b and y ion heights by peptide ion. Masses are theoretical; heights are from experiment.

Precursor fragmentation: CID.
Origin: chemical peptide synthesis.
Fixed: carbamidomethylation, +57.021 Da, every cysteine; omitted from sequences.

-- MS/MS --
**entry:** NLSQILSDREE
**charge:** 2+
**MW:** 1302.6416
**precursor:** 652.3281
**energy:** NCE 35
mz	I	assignment
228.134	0.22	b2
277.103	0.04	y2
315.166	0.05	b3
374.677	0.01	y6 2+
431.219	0.01	y7 2+
433.204	0.14	y3
443.225	0.09	b4
495.249	0.01	y8 2+
514.280	0.07	b9 2+
538.765	0.12	y9 2+
548.231	0.26	y4
556.309	0.41	b5
578.801	0.48	b10 2+
595.307	0.07	y10 2+
635.263	1.00	y5
669.393	0.24	b6
748.347	0.84	y6
756.425	0.09	b7
861.431	0.36	y7
871.452	0.06	b8
989.490	0.22	y8
1027.553	0.21	b9
1076.522	0.63	y9
1156.596	0.07	b10
1189.606	0.01	y10

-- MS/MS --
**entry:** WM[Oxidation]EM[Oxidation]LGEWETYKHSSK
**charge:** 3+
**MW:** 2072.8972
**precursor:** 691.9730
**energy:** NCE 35
mz	I	assignment
229.622	0.01	y4 2+
234.145	0.02	y2
293.669	0.01	y5 2+
321.177	0.03	y3
334.122	0.10	b2
375.201	0.02	y6 2+
425.725	0.04	y7 2+
458.236	0.09	y4
463.165	0.03	b3
490.246	0.04	y8 2+
583.285	0.20	y9 2+
586.331	0.09	y5
610.200	0.06	b4
676.318	0.25	y11 2+
723.284	0.05	b5
732.859	0.20	y12 2+
749.394	0.05	y6
780.305	0.03	b6
806.377	0.24	y13 2+
808.842	0.04	b12 2+
850.442	0.08	y7
870.898	1.00	y14 2+
877.371	0.04	b13 2+
909.348	0.08	b7
920.887	0.03	b14 2+
944.416	0.38	y15 2+
964.403	0.12	b15 2+
979.484	0.03	y8
1095.427	0.02	b8
1165.564	0.01	y9
1224.470	0.01	b9
1294.606	0.01	y10
1325.518	0.01	b10
1351.628	0.01	y11
1488.581	0.01	b11
1616.676	0.01	b12

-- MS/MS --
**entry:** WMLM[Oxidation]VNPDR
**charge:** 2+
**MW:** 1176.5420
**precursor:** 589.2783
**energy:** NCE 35
mz	I	assignment
175.119	0.03	y1
251.124	0.01	y4 2+
290.146	0.22	y2
318.127	0.21	b2
374.176	0.01	y6 2+
387.199	0.29	y3
430.718	0.31	y7 2+
431.211	0.31	b3
496.239	0.04	y8 2+
501.242	0.39	y4
578.247	0.12	b4
600.310	0.26	y5
677.315	0.18	b5
747.345	0.30	y6
791.358	0.15	b6
860.429	1.00	y7
888.411	0.01	b7
991.470	0.10	y8
1003.438	0.07	b8

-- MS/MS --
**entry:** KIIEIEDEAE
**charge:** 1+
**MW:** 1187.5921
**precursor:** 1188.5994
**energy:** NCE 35
mz	I	assignment
355.270	0.07	b3
463.167	0.03	y4
484.313	0.29	b4
592.210	0.04	y5
597.397	0.58	b5
705.294	0.05	y6
726.440	0.51	b6
834.336	0.04	y7
841.467	0.95	b7
947.420	0.04	y8
970.509	0.85	b8
1041.546	1.00	b9
1060.505	0.29	y9

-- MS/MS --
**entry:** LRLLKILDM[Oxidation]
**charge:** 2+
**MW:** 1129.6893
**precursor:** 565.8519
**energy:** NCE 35
mz	I	assignment
166.053	0.08	y1
270.192	0.09	b2
281.080	0.38	y2
312.731	0.01	b5 2+
318.175	0.01	y5 2+
369.273	0.10	b6 2+
383.277	0.05	b3
394.164	0.24	y3
425.815	0.14	b7 2+
483.329	1.00	b8 2+
496.361	0.28	b4
507.248	0.17	y4
509.310	0.04	y8 2+
624.456	0.42	b5
635.343	0.10	y5
737.540	0.44	b6
748.427	0.05	y6
850.624	0.52	b7
861.511	0.10	y7
965.651	0.28	b8
1017.612	0.01	y8

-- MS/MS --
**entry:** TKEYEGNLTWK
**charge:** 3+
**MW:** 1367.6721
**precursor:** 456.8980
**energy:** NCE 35
mz	I	assignment
147.113	0.07	y1
167.100	0.01	y2 2+
180.100	0.01	b3 2+
217.624	0.03	y3 2+
230.150	0.11	b2
261.632	0.02	b4 2+
274.166	0.11	y4 2+
326.153	0.39	b5 2+
331.187	0.13	y5 2+
333.192	0.17	y2
354.664	0.12	b6 2+
359.698	0.15	y6 2+
411.685	0.13	b7 2+
424.219	0.09	y7 2+
434.240	1.00	y3
468.227	0.20	b8 2+
505.751	0.04	y8 2+
518.751	0.08	b9 2+
522.256	0.11	b4
547.324	0.39	y4
570.272	0.14	y9 2+
611.791	0.05	b10 2+
634.320	0.06	y10 2+
651.298	0.18	b5
661.367	0.10	y5
708.320	0.10	b6
718.388	0.26	y6
822.363	0.11	b7
847.431	0.01	y7
935.447	0.01	b8
1036.495	0.01	b9

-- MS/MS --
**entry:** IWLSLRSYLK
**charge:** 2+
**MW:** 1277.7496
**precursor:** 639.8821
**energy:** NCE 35
mz	I	assignment
260.197	0.06	y2
300.171	0.36	b2
385.240	0.01	b6 2+
390.242	0.01	y6 2+
413.255	0.05	b3
423.260	0.03	y3
428.756	0.01	b7 2+
433.758	0.03	y7 2+
490.300	0.24	y8 2+
500.287	0.03	b4
510.287	0.11	b8 2+
510.292	0.11	y4
566.829	0.03	b9 2+
583.340	0.68	y9 2+
613.371	0.03	b5
666.393	0.10	y5
769.472	0.09	b6
779.477	0.14	y6
856.504	0.04	b7
866.509	0.62	y7
979.594	1.00	y8
1019.567	0.29	b8
1132.651	0.49	b9
1165.673	0.06	y9